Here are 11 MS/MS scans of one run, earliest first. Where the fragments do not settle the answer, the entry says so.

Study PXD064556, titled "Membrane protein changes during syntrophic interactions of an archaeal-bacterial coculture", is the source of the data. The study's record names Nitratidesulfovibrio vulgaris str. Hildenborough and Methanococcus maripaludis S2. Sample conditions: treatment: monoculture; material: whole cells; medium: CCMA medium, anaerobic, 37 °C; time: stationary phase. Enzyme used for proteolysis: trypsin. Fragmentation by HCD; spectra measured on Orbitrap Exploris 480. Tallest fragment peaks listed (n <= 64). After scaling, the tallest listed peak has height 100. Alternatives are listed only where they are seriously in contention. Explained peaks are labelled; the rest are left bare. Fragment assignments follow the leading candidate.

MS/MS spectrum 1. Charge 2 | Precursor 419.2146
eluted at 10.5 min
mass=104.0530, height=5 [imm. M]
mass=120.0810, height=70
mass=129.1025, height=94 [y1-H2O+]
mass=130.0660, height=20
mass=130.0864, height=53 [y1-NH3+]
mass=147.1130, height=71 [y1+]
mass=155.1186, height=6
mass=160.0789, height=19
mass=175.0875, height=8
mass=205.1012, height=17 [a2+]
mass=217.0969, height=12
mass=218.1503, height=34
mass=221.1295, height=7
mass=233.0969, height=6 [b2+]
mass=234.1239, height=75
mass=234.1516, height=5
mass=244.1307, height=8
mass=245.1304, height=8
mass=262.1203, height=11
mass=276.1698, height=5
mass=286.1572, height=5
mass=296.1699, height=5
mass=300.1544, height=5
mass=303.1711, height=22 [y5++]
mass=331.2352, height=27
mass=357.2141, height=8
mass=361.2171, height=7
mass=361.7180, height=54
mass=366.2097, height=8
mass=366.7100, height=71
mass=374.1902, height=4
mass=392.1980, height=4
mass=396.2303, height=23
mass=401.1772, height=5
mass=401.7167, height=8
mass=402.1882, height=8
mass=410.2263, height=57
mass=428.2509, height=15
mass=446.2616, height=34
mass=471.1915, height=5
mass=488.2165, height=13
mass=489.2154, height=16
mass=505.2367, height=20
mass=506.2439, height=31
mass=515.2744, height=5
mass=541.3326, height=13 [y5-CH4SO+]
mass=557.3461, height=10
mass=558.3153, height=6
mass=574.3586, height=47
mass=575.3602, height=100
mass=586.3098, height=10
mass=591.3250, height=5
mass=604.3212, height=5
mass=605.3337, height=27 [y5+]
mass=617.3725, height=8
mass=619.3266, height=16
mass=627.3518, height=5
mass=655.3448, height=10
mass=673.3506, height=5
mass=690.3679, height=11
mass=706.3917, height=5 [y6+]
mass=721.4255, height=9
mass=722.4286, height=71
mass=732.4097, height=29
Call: MTPIM(+15.99)TK
Estimated probability: 85%
Runners-up: nothing close
Elemental formula: C35H64N8O11S2; Protein: Conserved hypothetical archaeal protein (MMP1223, Q6LXX3); Location: 170-176; Residues whose order the peaks leave open: P3-T6
Further peaks fit a co-eluting peptide: NFKDIAK, 2+, precursor 418.24. Ions: y2+ 218.1503, b2+ 262.1203, y3+ 331.2352, y4+ 446.2616, y5+ 574.3586, y6+ 721.4255

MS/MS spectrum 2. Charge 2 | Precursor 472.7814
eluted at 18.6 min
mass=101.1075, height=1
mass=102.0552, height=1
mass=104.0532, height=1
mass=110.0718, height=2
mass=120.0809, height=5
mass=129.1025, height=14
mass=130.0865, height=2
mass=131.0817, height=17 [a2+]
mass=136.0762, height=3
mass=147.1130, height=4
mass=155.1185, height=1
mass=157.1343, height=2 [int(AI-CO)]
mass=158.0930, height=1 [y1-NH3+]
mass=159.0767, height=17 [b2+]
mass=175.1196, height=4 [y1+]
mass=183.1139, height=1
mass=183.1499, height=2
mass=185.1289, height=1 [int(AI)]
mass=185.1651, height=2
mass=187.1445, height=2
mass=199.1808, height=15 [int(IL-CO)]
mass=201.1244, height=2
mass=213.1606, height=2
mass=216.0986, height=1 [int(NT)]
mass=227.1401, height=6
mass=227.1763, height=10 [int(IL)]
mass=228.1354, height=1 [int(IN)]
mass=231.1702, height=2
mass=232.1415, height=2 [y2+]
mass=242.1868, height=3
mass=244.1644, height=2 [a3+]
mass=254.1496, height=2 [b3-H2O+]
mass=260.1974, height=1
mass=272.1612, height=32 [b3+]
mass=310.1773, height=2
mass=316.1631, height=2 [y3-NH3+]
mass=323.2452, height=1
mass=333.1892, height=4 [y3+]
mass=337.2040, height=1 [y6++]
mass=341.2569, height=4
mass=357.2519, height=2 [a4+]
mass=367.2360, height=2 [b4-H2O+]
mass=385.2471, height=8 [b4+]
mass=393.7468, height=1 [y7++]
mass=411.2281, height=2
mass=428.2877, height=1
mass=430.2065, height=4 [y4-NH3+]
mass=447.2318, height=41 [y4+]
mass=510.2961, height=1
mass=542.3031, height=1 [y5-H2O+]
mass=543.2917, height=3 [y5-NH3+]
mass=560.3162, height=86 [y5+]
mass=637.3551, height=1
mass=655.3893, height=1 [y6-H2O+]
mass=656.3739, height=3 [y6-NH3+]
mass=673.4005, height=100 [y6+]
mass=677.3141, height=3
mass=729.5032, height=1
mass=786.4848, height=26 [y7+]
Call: SAILINTGR
Estimated probability: 99%
Runners-up: nothing close
Elemental formula: C40H73N13O13; Protein: 2-hydroxyacid dehydrogenase, D-isomer specific (MMP0870, Q6LYW5); Location: 228-236; Residues whose order the peaks leave open: S1-A2

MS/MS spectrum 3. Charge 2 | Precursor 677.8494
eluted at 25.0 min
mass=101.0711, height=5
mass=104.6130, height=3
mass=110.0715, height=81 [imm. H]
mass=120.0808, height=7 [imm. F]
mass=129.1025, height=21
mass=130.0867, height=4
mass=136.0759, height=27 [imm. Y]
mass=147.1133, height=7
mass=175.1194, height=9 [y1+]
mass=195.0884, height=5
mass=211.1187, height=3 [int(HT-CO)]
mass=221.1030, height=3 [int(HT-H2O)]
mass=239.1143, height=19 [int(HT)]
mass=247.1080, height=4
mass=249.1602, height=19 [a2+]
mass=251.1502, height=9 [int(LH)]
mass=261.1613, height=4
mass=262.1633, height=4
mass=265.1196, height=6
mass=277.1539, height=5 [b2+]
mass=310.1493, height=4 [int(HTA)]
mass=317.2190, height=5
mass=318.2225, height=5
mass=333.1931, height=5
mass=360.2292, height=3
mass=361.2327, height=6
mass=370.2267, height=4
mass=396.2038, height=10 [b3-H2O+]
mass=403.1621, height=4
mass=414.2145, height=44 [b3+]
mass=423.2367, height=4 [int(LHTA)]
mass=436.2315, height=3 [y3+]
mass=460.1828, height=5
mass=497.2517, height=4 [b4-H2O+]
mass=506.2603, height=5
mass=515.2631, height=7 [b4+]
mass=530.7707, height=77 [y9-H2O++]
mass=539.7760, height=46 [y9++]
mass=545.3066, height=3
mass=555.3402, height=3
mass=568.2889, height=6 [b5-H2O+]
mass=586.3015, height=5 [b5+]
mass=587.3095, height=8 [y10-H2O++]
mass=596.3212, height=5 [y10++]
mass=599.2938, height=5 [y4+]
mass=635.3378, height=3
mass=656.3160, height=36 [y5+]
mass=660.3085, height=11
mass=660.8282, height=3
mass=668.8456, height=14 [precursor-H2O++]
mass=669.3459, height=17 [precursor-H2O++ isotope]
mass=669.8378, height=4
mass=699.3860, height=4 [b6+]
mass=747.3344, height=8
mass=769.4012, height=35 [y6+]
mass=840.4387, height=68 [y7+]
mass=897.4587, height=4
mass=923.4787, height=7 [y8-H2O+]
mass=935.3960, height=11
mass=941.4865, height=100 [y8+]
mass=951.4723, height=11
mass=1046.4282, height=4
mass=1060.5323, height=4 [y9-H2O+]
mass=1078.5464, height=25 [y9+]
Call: YLHTALGYNFR
Estimated probability: 99%
Runners-up: nothing close
Elemental formula: C64H91N17O16; Protein: DegT/DnrJ/EryC1/StrS aminotransferase (aspB-like1, Q6M0C0); Location: 213-223; Residues whose order the peaks leave open: N9-F10

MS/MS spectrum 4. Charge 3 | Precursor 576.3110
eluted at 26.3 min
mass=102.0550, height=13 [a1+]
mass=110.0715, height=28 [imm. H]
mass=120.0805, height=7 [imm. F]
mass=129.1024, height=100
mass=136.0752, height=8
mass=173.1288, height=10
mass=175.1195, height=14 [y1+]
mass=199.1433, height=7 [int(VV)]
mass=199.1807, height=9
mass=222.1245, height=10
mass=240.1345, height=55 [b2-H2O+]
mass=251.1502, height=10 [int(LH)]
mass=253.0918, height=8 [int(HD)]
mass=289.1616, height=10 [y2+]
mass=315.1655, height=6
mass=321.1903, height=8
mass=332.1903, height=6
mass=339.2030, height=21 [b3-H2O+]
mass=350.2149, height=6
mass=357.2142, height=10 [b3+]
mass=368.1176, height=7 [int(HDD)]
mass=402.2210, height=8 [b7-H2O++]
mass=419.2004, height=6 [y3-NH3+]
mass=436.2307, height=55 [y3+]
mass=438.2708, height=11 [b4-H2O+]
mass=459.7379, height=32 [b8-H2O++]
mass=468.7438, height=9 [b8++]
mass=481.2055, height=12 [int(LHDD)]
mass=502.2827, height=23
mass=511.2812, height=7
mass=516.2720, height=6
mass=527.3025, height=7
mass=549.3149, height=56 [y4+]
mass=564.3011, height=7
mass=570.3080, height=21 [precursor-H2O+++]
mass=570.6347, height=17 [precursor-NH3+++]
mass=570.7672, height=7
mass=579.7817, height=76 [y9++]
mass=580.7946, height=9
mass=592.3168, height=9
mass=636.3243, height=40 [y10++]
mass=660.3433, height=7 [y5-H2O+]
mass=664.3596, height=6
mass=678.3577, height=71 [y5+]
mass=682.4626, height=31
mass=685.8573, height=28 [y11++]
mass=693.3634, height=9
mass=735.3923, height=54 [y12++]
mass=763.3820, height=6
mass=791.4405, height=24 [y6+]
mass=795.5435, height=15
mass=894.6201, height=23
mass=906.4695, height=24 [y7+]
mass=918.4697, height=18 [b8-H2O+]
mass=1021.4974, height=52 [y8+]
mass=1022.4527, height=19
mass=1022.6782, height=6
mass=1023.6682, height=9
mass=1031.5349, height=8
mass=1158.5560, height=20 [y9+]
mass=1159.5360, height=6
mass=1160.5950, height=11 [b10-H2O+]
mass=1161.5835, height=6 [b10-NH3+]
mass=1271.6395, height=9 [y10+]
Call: EKVVLHDDIEIFNR
Estimated probability: 99%
Runners-up: nothing close
Elemental formula: C77H123N21O24; Protein: 2-oxoglutarate synthase subunit KorA (korA, Q6M1B3); Location: 178-191; Residues whose order the peaks leave open: E1-K2
Further peaks fit a co-eluting peptide: KQVLPAIIIR, 2+, precursor 575.89. Ions: y6+ 682.4626, y7+ 795.5435, y8+ 894.6201, y9+ 1022.6782

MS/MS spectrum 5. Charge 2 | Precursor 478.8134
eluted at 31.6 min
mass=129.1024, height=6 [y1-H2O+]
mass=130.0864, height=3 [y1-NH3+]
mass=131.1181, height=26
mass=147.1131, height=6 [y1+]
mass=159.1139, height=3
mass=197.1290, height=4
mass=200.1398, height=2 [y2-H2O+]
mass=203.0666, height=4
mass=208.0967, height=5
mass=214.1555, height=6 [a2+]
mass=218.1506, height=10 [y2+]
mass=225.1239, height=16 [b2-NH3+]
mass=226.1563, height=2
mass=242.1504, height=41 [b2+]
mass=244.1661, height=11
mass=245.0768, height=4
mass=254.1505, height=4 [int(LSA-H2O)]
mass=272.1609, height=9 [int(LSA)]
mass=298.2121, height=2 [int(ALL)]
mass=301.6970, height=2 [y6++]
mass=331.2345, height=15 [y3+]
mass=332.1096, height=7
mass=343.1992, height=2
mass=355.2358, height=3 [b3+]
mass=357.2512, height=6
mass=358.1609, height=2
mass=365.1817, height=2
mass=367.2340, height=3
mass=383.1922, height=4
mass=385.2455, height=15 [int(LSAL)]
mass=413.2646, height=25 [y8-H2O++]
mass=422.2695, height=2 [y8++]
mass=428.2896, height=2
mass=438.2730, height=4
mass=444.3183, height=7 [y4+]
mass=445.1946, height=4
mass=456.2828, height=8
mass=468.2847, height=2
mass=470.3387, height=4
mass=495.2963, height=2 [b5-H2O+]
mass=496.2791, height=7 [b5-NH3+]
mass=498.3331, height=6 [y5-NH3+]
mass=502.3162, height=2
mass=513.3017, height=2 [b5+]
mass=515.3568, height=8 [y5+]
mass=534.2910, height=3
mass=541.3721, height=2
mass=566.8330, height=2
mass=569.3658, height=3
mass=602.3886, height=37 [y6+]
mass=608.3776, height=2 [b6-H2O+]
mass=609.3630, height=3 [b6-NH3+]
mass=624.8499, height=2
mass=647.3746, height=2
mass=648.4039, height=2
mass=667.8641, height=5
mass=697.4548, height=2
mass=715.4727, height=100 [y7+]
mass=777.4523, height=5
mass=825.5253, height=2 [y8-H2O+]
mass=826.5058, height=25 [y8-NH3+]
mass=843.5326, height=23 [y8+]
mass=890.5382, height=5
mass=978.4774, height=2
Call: IQLSALLAK
Estimated probability: 99%
Runners-up: nothing close
Elemental formula: C44H81N11O12; Protein: Replication factor C small subunit (rfcS, Q6M044); Location: 302-310; Residues whose order the peaks leave open: none

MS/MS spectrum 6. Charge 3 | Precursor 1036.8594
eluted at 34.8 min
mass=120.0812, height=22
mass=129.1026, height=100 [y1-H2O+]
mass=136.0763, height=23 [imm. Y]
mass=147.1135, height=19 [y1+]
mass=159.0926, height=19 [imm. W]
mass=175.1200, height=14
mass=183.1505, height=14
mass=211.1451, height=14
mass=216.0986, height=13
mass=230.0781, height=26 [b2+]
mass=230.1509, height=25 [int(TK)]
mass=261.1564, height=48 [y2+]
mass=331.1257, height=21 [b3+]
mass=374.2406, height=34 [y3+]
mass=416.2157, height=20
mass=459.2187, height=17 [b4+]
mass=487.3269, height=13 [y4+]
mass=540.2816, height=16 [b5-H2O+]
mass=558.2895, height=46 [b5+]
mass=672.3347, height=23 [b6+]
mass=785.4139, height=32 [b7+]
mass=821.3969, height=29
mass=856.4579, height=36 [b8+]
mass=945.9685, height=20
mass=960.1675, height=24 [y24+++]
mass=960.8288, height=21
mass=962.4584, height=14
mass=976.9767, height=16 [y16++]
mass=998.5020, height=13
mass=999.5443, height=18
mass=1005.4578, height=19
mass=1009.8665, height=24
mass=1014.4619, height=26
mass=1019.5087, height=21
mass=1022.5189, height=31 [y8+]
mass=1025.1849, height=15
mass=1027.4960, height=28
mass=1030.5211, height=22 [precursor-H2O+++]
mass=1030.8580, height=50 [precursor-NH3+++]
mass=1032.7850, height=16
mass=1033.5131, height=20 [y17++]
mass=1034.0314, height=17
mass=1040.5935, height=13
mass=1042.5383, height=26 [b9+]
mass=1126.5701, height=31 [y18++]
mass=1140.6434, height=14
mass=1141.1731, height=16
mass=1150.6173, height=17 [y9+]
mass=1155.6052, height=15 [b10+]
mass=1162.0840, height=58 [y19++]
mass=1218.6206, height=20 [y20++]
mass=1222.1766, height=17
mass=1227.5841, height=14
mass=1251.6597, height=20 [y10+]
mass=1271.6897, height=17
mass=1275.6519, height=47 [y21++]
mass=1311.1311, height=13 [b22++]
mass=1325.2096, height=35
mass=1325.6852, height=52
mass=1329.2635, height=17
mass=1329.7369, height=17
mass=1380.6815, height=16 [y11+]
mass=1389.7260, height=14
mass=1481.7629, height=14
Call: NDTKVNIAWINSEELETKNYEEILNK at M+1
Estimated probability: 90%
Runners-up: nothing close
Elemental formula: C136H215N35O48; Residues whose order the peaks leave open: N1-D2, N11-L15, N19-E22

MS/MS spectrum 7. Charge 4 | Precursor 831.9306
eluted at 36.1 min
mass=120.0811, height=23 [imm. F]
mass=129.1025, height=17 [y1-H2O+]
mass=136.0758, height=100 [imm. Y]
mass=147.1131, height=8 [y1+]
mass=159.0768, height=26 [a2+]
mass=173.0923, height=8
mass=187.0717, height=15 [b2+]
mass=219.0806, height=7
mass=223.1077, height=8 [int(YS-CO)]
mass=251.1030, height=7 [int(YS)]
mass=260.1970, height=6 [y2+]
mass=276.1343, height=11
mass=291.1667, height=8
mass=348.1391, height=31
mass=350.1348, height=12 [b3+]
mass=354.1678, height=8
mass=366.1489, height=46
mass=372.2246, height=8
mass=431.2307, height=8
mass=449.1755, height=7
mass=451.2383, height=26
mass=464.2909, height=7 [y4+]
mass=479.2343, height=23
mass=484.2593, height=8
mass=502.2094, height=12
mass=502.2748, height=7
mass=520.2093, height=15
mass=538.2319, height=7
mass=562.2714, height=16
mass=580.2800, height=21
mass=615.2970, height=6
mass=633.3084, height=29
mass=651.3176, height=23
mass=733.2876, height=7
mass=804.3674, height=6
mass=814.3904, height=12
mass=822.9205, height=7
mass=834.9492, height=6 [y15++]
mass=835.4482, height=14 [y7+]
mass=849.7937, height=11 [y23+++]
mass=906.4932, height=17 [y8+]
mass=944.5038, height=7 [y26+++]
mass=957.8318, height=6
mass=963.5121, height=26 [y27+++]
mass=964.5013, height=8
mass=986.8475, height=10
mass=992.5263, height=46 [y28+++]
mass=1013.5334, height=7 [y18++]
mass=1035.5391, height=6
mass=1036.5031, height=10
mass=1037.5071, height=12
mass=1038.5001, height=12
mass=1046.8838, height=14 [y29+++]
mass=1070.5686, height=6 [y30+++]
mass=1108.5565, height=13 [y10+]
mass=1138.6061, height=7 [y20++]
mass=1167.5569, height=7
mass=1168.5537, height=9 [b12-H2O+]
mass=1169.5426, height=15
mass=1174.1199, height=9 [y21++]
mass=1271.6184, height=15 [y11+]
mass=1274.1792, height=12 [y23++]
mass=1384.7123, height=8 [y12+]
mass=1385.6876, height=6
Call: DAYSGNGISLAHINKDGVKLYSDAEIEGFLK
Estimated probability: 99%
Runners-up: nothing close
Elemental formula: C148H230N38O49; Protein: Proteasome subunit beta (psmB, Q6LZD4); Location: 183-213; Residues whose order the peaks leave open: N6-I8, S9-L10, H12-I13, N14-D16, G17-K19, S22-D23, E25-E27, G28-F29

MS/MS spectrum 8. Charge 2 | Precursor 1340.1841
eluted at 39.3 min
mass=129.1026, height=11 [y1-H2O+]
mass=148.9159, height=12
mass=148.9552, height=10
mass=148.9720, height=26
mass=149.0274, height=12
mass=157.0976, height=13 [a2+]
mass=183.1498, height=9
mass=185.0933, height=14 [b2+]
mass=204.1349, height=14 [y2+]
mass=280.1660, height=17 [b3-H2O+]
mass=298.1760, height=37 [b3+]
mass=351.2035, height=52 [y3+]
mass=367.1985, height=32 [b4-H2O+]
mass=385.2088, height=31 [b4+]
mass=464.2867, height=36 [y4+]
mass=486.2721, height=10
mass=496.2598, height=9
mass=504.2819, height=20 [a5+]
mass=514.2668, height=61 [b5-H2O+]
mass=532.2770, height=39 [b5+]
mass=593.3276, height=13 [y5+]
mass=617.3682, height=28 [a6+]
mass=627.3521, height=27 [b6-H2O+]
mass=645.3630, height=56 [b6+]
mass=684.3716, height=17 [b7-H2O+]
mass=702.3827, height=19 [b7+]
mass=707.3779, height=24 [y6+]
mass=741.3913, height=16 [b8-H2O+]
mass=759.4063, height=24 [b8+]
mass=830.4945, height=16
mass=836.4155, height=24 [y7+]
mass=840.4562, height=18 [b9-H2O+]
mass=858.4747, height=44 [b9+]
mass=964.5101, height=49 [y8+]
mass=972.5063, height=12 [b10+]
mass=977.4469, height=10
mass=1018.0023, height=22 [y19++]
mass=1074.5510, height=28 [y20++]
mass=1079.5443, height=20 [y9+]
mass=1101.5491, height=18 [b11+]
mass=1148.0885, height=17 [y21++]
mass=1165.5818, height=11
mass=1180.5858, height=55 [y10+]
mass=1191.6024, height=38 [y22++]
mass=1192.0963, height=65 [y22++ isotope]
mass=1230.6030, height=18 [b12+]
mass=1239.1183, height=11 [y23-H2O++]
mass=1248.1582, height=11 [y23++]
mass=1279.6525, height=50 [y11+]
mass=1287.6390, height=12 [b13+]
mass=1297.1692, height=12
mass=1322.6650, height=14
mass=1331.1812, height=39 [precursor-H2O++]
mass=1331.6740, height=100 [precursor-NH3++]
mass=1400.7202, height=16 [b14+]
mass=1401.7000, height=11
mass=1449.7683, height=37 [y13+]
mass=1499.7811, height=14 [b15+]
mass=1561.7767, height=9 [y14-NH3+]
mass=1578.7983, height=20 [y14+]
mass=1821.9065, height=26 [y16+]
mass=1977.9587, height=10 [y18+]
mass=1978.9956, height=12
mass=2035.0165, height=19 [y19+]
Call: SPISFLGGVNEEGIVTDKENELFGK
Estimated probability: 99%
Runners-up: nothing close
Elemental formula: C119H187N29O41; Protein: Phosphomevalonate dehydratase small subunit (MMP0902, Q6LYT5); Location: 23-47; Residues whose order the peaks leave open: S1-P2, G24-K25

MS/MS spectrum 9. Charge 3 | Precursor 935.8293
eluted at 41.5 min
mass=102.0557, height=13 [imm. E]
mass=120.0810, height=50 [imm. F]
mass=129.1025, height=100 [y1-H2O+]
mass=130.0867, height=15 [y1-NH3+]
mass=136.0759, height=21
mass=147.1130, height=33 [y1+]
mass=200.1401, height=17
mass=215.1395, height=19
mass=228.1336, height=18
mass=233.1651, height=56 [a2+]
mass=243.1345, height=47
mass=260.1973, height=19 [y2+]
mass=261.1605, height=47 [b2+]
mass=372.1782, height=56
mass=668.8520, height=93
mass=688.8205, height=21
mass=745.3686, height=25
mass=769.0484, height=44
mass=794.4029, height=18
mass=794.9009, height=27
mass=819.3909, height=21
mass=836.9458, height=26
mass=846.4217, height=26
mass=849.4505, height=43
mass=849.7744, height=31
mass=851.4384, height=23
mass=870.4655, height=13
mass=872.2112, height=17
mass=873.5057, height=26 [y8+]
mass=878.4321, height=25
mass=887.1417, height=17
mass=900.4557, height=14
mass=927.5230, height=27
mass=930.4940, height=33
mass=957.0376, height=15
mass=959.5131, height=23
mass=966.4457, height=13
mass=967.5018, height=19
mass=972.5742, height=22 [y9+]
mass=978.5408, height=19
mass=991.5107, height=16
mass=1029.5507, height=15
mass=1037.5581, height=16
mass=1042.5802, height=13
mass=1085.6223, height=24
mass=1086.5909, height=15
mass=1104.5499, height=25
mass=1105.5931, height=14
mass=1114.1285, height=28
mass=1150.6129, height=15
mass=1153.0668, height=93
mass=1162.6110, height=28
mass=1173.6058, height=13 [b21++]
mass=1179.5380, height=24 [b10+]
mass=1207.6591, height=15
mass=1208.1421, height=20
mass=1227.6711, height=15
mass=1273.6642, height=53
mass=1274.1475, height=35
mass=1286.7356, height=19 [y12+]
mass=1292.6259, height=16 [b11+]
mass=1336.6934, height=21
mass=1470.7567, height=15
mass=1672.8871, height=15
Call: FLMDESKDVNINIGEKVSVLNAEIK
Estimated probability: 90%
Runners-up: nothing close
Elemental formula: C123H205N31O41S; Protein: S-layer protein (slp, Q6M088); Location: 452-476; Residues whose order the peaks leave open: F1-L2, M3-N10, N12-I13, G14-K16, S18-N21, A22-E23

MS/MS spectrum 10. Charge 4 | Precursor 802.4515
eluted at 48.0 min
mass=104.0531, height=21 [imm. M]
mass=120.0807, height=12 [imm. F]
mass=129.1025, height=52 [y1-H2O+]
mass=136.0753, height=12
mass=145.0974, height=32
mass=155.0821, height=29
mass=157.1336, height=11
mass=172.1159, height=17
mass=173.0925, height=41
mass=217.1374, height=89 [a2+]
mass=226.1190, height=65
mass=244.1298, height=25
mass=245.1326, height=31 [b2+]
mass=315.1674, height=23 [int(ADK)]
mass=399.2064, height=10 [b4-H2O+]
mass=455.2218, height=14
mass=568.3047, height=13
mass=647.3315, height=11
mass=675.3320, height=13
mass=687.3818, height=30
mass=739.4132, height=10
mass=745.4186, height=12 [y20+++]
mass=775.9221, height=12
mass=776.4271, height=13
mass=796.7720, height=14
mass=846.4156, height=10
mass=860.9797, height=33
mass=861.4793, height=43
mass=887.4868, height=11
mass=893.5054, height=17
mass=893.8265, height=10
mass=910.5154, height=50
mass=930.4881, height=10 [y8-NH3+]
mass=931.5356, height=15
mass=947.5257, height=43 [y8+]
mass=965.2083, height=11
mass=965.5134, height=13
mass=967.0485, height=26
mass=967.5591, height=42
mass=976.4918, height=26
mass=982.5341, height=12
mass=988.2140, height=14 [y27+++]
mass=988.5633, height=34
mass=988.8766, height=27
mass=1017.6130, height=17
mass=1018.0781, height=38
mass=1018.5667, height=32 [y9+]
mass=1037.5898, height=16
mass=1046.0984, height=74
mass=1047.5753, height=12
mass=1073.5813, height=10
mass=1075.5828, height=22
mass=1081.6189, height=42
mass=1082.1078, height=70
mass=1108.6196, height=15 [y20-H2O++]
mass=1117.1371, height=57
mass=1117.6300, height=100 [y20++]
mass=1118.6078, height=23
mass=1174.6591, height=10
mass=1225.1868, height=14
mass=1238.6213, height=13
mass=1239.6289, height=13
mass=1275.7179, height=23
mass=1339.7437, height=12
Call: MIATIQTTLGTIKIELFADKAPITVENFK
Estimated probability: 60%
Runners-up: nothing close

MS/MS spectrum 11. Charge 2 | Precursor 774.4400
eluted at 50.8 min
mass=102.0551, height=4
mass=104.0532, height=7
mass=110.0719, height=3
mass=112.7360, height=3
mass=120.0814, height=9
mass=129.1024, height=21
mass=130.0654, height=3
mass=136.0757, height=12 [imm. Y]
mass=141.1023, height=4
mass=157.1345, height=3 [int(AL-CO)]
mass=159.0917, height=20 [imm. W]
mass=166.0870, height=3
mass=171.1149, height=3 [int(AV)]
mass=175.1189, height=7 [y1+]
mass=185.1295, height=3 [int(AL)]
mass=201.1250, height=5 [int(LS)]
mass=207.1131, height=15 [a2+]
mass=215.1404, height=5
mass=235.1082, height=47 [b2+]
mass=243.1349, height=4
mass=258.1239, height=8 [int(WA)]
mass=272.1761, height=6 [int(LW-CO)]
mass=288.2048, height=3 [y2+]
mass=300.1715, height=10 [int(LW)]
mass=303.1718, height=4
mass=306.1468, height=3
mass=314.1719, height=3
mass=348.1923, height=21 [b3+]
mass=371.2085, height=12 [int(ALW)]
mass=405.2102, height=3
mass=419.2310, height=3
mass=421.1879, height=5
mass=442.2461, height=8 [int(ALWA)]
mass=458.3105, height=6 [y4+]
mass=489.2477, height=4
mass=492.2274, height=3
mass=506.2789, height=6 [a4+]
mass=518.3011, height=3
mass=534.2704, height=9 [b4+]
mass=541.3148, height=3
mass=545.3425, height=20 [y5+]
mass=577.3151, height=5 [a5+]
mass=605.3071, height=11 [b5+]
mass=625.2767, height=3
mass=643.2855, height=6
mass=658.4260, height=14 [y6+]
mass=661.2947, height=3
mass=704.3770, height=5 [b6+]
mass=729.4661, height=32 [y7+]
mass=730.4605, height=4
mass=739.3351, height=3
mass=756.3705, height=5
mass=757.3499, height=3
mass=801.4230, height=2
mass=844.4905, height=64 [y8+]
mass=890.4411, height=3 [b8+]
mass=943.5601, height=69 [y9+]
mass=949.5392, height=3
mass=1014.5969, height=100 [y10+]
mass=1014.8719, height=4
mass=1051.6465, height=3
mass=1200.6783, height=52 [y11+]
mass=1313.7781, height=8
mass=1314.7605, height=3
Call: YALWAVDALSGIIR
Estimated probability: 99%
Runners-up: nothing close
Elemental formula: C73H114N18O19; Protein: Metal-dependent phophohydrolase related protein (MMP1121, Q6LY70); Location: 108-121; Residues whose order the peaks leave open: Y1-A2, G11-I12